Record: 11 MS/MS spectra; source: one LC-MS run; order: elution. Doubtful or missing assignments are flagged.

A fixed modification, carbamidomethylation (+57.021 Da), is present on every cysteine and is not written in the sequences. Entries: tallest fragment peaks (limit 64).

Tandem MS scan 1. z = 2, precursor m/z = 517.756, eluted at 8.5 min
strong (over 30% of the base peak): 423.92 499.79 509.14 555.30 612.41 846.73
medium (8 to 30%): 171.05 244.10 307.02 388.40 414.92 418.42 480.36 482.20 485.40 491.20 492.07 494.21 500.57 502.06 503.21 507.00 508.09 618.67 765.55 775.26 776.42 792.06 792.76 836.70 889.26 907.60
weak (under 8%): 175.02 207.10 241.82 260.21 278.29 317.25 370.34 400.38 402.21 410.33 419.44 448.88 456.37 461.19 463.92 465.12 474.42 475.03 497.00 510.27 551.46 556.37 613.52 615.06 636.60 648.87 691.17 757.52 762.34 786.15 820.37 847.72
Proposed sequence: STAYGHSVGR
Reliability: 0.98
Intensity explained: 48%
Peak assignments: b2-H2O (171.05), y1 (175.02), b3 (260.21), y5^2 (278.29), y6^2 (307.02), y7^2 (388.40), y4-H2O (400.38), y4 (418.42), y4 isotope (419.44), y8^2 (423.92), y9^2 (474.42), b5 (480.36), prec-H2O^2 (509.14), y5 (555.30), y5 isotope (556.37), y6 (612.41), y6 isotope (613.52), y7-H2O (757.52), y8 (846.73), y8 isotope (847.72)

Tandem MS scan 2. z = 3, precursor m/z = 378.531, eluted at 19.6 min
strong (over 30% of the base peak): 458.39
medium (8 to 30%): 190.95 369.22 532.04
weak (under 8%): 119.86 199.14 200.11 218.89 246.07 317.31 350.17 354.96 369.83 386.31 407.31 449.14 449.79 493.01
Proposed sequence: AFGSHNIPYK
Reliability: 0.80
Peak assignments: a2 (190.95), y3 (407.31), y8^2 (458.39), y9^2 (532.04)

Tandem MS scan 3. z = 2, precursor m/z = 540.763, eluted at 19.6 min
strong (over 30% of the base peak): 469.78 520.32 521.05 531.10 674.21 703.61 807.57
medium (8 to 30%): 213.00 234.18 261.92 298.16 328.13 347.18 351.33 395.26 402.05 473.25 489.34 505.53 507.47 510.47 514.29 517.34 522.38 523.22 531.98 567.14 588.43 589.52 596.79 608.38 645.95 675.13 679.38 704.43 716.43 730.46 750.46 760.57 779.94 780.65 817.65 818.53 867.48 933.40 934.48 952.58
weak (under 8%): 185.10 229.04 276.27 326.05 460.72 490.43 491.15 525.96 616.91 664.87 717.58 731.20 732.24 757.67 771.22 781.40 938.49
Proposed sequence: AAMGAAEQGFK
Reliability: 0.98
Intensity explained: 22%
Peak assignments: y2-H2O (276.27), y3 (351.33), b5 (402.05), y9^2 (469.78), b6 (473.25), y10^2 (505.53), y5 (608.38), y6 (679.38), b8 (730.46), y7 (750.46), y8 (807.57), b10 (934.48), y9 (938.49)

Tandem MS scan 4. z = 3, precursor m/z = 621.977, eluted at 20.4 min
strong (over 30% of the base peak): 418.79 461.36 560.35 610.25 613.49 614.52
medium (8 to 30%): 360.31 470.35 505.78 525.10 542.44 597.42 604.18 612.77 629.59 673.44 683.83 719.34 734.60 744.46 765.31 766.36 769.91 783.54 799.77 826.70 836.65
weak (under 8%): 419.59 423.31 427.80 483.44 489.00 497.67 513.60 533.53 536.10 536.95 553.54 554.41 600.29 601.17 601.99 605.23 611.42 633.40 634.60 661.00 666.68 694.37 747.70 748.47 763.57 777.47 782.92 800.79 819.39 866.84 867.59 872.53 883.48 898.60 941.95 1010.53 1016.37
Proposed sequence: EHCATLSAGTPGVLHGTR
Reliability: 0.95
Intensity explained: 15%
Peak assignments: y8^2 (418.79), y4 (470.35), y14^2 (683.83), y15^2 (719.34), b15^2 (766.36), y16^2 (799.77), y8 (836.65)

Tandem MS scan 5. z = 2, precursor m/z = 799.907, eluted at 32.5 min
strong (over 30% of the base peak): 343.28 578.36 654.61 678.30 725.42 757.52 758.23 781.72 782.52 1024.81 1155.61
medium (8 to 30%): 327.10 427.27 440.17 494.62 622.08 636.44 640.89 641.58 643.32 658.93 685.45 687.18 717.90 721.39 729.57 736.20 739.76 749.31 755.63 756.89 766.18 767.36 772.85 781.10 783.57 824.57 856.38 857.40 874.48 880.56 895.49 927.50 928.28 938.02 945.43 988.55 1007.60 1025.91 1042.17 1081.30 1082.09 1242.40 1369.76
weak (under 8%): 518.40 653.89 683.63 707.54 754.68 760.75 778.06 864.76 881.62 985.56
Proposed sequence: QDISPYAVAPCLHK
Reliability: 0.99
Intensity explained: 42%
Peak assignments: b4-NH3 (427.27), y10^2 (578.36), y11^2 (622.08), y5-H2O (636.44), y5 (654.61), y12^2 (678.30), b6-NH3 (687.18), y6-H2O (707.54), y6 (725.42), y13^2 (736.20), b7-H2O (757.52), y7 (824.57), b8-H2O (856.38), b8 (874.48), y8 (895.49), b9-H2O (927.50), b9 (945.43), y10 (1155.61)

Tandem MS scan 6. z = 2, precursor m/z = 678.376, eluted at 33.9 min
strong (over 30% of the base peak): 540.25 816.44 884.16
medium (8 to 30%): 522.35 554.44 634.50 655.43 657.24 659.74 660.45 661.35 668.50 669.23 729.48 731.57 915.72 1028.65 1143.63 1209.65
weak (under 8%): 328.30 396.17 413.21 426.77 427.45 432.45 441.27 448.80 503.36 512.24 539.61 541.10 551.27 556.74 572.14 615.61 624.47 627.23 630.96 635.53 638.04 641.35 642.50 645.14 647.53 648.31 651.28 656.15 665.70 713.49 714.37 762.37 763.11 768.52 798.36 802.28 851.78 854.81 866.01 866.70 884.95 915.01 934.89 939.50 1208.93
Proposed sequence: VIDLVSPQEEVK
Reliability: 0.95
Intensity explained: 40%
Peak assignments: b3 (328.30), b4 (441.27), b5-H2O (522.35), b5 (540.25), b5 isotope (541.10), prec-H2O^2 (669.23), y6 (729.48), y7-H2O (798.36), y7 (816.44), y9 (1028.65), y10 (1143.63), b11 (1209.65)

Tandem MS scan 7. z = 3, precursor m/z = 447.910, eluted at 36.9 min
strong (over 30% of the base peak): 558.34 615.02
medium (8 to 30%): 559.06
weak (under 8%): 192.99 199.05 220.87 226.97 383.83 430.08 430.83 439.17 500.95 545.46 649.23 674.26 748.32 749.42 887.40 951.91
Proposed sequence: LLDLTHEELMK
Reliability: 0.98
Intensity explained: 80%
Peak assignments: a2 (199.05), b2 (226.97), y8^2 (500.95), y9^2 (558.34), y10^2 (615.02), y5 (649.23), y7 (887.40)

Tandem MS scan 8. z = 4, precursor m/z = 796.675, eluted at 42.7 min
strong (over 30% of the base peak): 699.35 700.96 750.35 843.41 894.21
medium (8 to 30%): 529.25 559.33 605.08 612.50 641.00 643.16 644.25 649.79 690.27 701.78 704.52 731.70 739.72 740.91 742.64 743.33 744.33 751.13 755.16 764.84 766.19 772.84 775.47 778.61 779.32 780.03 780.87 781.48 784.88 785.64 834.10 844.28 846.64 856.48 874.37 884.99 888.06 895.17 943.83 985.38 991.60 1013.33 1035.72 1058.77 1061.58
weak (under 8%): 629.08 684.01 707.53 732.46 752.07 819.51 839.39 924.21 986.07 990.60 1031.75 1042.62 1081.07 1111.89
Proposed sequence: LVSETLKDDPSIVTVSVNPASGKDSDIQLR
Reliability: 0.90
Intensity explained: 36%
Peak assignments: b13^2 (699.35), y13^2 (700.96), y6 (731.70), b14^2 (750.35), b16^2 or y16^2 (843.41), y7 (846.64), y17^2 (894.21), y18^2 (943.83), y9 (1031.75)

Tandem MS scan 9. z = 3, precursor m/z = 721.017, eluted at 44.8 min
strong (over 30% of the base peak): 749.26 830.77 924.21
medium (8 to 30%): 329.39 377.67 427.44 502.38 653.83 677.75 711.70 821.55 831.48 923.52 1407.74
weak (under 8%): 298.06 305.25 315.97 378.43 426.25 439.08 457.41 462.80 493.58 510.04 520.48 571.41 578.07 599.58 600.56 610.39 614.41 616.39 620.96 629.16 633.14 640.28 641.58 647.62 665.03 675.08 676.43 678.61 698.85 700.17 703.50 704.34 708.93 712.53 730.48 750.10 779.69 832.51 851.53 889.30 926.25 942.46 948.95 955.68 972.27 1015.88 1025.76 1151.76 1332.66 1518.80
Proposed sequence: DSLWYSEQLDAVPGRDPGR
Reliability: 0.98
Intensity explained: 46%
Peak assignments: y3 or y6^2 (329.39), y7^2 (377.67), y4-H2O (426.25), y8^2 (427.44), y9^2 (462.80), b4 (502.38), y10^2 (520.48), y17^3 (653.83), y14^2 (749.26), y15-H2O^2 (821.55), y15^2 (830.77), y16^2 (923.52), b12 (1407.74)

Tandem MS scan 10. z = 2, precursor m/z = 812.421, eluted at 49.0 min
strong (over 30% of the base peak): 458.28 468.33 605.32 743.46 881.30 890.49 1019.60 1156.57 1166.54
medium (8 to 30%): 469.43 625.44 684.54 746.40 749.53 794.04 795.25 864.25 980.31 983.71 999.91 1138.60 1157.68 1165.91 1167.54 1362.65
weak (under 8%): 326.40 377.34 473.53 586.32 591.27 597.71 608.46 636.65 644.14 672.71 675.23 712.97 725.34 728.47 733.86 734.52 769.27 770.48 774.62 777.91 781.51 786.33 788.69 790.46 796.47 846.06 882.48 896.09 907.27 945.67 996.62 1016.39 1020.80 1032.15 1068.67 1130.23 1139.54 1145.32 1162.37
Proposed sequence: LTSKDVVFEFPVEN
Reliability: 0.98
Intensity explained: 54%
Peak assignments: y4 (458.28), y5 (605.32), b7-H2O (725.34), y6 (734.52), b7 (743.46), b13^2 (746.40), y7-NH3 (864.25), y7 (881.30), y7 isotope (882.48), b8 (890.49), y8 (980.31), b9 (1019.60), a10 (1138.60), b10 (1166.54), b10 isotope (1167.54), b12 (1362.65)

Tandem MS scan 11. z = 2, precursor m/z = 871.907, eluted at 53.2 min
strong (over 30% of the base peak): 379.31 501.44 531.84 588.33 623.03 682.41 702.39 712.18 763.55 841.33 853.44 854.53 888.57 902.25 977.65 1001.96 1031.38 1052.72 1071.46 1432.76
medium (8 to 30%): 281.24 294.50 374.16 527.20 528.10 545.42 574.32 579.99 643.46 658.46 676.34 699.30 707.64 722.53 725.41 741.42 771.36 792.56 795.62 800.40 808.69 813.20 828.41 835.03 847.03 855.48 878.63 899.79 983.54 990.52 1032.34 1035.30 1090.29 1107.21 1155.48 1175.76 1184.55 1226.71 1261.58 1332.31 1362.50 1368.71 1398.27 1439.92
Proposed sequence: unassigned

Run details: Cells harvested by centrifugation; 100 µg total protein digested per sample; peptides separated into eight fractions, each analysed by LC-MS/MS on LTQ Orbitrap Elite. Recorded for this sample: organism: Thraustochytrium sp; strain: ATCC 26185; material: cells; treatment: NaCl 0 g/L. Cleaved with trypsin. Note that fragmentation was by CID. Low-resolution MS/MS; allow 0.5 m/z on fragment masses.